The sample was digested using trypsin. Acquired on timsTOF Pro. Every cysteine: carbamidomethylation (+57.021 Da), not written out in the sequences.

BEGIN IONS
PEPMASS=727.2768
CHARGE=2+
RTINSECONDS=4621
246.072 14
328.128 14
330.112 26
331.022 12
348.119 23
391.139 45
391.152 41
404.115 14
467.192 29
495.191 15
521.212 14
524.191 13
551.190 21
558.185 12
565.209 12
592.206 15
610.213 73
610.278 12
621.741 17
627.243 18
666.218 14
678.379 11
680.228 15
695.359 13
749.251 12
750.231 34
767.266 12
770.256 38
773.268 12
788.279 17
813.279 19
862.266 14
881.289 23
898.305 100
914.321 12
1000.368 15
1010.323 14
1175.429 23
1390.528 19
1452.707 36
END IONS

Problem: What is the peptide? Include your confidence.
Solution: MTDFDCQFENF - very likely, 95%

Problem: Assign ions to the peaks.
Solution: 898.305: b7, 610.213: b5, 770.256: b6, 467.192: a4, 330.112: b3-H2O, 348.119: b3, 881.289: b7-NH3, 551.190: internal FDCQ, 495.191: b4, 592.206: b5-H2O, 565.209: internal CQFE